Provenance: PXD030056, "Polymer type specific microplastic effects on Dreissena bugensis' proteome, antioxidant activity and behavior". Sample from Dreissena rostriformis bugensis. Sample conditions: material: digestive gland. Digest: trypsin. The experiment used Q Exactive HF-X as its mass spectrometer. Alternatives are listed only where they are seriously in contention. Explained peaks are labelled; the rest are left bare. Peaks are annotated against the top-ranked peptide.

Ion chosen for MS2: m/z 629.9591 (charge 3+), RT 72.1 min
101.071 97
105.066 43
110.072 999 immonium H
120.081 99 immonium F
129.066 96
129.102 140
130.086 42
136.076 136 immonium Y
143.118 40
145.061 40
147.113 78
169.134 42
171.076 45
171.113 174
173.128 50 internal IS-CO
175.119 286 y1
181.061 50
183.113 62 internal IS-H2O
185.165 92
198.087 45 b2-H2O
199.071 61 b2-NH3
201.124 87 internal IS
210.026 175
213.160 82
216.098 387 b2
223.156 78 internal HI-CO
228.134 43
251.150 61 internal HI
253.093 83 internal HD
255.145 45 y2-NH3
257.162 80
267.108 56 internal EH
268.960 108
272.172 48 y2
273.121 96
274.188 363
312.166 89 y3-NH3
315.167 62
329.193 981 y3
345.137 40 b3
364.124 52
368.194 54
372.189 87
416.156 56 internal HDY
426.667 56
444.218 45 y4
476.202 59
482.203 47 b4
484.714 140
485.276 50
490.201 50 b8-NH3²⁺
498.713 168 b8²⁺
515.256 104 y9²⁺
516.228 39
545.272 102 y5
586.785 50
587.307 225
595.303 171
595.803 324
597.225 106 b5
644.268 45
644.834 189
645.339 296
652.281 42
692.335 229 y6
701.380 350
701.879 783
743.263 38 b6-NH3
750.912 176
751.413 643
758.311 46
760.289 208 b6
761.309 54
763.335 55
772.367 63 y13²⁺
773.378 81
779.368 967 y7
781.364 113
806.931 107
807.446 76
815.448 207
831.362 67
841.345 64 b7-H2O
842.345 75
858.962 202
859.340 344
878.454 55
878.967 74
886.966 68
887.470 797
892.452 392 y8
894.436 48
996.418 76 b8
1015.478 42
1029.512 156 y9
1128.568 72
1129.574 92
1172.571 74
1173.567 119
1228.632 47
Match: TNEHDYVHISFTDGPR (confidence 99%)
PTMs: none
Monoisotopic mass: 1886.8547 Da
Precursor error: +0.4 ppm
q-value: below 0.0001
Protein match: Uncharacterized protein (DPMN_000644, A0A9D4RQ45)
Protein positions: 115-130
Neutral mass: 1886.855 Da